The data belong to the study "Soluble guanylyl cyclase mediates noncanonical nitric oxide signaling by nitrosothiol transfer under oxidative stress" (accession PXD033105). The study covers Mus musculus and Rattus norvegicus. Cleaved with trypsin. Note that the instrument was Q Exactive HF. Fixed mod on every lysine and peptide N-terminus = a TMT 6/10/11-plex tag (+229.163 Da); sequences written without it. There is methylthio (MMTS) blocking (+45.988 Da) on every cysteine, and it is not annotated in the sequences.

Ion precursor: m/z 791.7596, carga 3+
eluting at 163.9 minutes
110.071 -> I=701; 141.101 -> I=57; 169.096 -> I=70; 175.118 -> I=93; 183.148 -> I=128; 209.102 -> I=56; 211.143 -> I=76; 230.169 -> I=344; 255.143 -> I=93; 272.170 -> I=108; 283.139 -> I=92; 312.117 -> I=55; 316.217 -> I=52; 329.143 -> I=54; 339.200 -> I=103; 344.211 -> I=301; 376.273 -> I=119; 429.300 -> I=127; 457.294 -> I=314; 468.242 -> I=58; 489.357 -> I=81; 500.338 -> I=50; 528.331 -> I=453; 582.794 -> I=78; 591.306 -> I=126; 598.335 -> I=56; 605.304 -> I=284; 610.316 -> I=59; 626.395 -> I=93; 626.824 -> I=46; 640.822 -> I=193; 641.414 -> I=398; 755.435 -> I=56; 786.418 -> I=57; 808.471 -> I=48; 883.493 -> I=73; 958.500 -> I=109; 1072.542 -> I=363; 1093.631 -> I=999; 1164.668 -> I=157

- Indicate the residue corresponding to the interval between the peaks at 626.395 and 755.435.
  The gap is 129.040, which matches glutamate (E), residue mass 129.043.

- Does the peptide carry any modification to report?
  No, none to report.

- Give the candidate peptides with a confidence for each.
  NLALCPANHAPLQEAAVIPR 0.99

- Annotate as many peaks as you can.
  1093.631 = y10 | 110.071 = immonium H | 528.331 = b3 | 641.414 = b4 | 1072.542 = b8 | 230.169 = cleaved tag | 457.294 = b2 | 344.211 = b1 | 605.304 = b9(2+) | 640.822 = b10(2+) | 1164.668 = y11 | 183.148 = int(PL-CO) | 429.300 = a2 | 958.500 = b7 | 272.170 = y2 | 339.200 = int(PLQ) | 175.118 = y1 | 255.143 = y2-NH3 | 626.395 = y6 | 283.139 = int(PAN) | 211.143 = int(PL) | 883.493 = y8 | 169.096 = int(PA) | 610.316 = int(PLQEAA) | 468.242 = int(PLQE) | 141.101 = int(PA-CO) | 209.102 = int(HA) | 755.435 = y7 | 329.143 = int(QEA) | 316.217 = a1 | 500.338 = a3

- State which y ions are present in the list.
  y1, y2, y6, y7, y8, y10 and y11.

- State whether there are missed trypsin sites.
  No missed sites.

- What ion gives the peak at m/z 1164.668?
  m/z: 1164.668 | Ion: y11 | Description: the last 11 residues (APLQEAAVIPR), charge 1+

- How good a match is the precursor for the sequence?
  With a calculated m/z of 791.7626, the error comes to -3.8 ppm.